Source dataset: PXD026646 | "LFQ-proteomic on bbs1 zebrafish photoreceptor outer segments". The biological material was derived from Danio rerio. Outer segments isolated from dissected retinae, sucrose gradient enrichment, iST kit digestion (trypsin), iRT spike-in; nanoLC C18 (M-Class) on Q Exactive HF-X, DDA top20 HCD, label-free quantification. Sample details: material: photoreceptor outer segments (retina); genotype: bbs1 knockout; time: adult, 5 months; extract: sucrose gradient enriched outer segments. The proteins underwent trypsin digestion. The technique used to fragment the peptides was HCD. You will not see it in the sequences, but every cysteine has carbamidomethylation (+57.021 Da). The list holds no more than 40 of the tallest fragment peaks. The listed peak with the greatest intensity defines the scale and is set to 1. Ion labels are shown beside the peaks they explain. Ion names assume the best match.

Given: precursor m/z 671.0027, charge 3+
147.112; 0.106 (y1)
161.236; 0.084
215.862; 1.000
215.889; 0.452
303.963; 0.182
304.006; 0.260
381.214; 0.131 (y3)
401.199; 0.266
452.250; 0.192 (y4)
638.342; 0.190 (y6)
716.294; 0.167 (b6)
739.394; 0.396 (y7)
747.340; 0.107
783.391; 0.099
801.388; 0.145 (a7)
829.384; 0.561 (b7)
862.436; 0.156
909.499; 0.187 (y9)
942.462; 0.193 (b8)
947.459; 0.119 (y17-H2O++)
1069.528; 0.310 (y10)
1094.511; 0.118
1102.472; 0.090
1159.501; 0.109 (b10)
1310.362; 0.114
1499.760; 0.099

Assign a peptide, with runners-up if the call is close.
#1 VYSHDNIICGITSVAFSK - 99%